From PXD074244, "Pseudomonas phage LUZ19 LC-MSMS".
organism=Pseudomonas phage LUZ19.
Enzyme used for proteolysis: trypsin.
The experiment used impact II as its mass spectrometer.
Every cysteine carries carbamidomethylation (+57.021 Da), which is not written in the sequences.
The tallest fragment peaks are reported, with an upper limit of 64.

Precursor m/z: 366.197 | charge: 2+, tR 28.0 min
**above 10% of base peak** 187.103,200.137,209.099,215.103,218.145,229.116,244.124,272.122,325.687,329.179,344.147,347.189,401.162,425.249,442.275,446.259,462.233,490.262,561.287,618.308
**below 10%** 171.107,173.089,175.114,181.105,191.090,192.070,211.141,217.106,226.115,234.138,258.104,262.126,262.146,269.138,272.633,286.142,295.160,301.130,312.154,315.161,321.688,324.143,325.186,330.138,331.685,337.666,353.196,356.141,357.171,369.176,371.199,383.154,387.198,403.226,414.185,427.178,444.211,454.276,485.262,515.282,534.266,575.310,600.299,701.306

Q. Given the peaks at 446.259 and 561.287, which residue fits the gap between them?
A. A difference of 115.028 is observed; it matches asparagine (N) with deamidation, residue mass 115.027.

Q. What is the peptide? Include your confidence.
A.
* LGN[+0.9840]VEAK (0.98)

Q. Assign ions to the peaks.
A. y6 618.308 | y3-H2O 329.179 | y4 446.259 | y3 347.189 | y5 561.287 | internal GN[+0.9840]V 272.122 | internal N[+0.9840]VE 344.147 | y2-H2O 200.137 | b3 286.142 | y6-H2O 600.299 | y5-NH3++ 272.633

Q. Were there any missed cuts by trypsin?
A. Missed cleavages: none.

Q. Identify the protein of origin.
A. Major capsid protein (gp32, A9J7B7), residues 60 to 66.